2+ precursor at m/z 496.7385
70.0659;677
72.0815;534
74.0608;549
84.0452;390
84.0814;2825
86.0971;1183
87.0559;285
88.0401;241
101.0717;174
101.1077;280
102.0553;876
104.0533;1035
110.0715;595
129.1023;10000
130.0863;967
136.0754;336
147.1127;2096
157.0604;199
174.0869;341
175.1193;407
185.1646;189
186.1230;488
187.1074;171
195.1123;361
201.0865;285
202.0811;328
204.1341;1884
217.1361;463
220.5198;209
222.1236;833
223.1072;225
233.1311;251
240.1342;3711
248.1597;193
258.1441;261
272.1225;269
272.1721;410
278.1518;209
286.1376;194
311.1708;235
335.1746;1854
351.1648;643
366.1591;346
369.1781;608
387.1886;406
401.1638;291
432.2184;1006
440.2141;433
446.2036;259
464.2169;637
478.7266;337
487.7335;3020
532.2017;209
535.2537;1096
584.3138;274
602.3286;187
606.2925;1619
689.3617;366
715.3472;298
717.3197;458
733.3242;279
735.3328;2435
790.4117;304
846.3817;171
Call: EKEAAEMGK (almost certain, 99%)
Mods: none
Molecular formula: C40H69N11O16S
Monoisotopic mass: 991.4644 Da
Precursor error: -2.0 ppm
Measured neutral mass: 991.462 Da
Cleavage: one end was not made by the enzyme
Peak assignments:
ion	m/z
y1	147.1127
y2	204.1341
y3	335.1746
y4	464.2169
y5	535.2537
y6	606.2925
y7	735.3328
y8²⁺	432.2184
b2	258.1441
b3	387.1886
y1-H2O	129.1023
y1-NH3	130.0863
y2-H2O	186.1230
y2-NH3	187.1074
y4-H2O	446.2036
y7-H2O	717.3197
b2-H2O	240.1342
b3-H2O	369.1781
b4-H2O	440.2141
a1	102.0553
parent-H2O²⁺	487.7335
internal EA	201.0865
internal EAA	272.1225
internal EAAE	401.1638
imm E-H2O	84.0452
imm K-NH3	84.0814
imm K	101.1077
imm M	104.0533

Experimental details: Biological source: Homo sapiens. Sample conditions: strain: HEK293; material: cell lysate; extract: GFP-Trap affinity pull-down. For digestion, trypsin was used. The peptide ions were fragmented by HCD; the mass spectrometer was Q Exactive HF-X.